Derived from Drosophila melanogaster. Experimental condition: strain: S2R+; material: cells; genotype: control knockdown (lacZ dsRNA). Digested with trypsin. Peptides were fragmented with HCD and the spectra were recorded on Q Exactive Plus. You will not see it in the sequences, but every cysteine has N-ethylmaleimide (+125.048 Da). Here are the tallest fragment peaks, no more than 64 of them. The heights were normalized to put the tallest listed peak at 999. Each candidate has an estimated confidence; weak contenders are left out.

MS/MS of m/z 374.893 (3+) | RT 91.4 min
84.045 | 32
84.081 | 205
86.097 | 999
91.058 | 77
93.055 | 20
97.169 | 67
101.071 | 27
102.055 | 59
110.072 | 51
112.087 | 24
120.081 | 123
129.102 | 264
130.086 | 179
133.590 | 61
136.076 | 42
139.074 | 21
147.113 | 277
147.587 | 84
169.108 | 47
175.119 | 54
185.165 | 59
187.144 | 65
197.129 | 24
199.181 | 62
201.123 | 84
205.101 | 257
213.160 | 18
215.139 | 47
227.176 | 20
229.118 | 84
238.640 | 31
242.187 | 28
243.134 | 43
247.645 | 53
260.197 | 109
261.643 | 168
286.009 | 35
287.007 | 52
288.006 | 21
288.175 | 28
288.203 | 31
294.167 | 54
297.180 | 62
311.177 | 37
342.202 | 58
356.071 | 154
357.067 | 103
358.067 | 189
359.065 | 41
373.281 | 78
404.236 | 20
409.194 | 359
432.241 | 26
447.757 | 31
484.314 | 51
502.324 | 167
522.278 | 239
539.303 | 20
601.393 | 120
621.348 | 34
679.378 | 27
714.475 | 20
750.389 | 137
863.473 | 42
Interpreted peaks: Imm-L/I 86.097, b3 409.194, y1 147.113, y1-H2O 129.102, b3 2+ 205.101, b4 522.278, Imm-K-NH3 84.081, y1-NH3 130.086, b4 2+ 261.643, y4 502.324, b6 750.389, y5 601.393, y2 260.197, int DL-CO 201.123, int DL 229.118, b2 2+ 147.587, y3 373.281, y3 2+ 187.144, int LI-CO 199.181, Imm-E 102.055, int LV-CO 185.165, int LVE 342.202, b2 294.167, Imm-H 110.072, y4-H2O 484.314, int EL-CO 215.139, int EL 243.134, b7 863.473, b5 2+ 311.177, b5 621.348, Imm-E-H2O 84.045, y2-H2O 242.187, b7 2+ 432.241, Imm-R-NH3 112.087, b2-NH3 2+ 139.074, int LI 227.176, y6 714.475, int LV 213.160
Peptide: RHDLVELIK
Confidence: 0.99
Elemental formula: C50H87N15O14
Theoretical neutral mass: 1121.6557 Da
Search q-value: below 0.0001
From protein: Rough deal protein (rod, O96695)
Position in protein: 1088-1096
Organism: Drosophila melanogaster
Neutral mass: 1121.657 Da
Residues the ladder does not order: R1-H2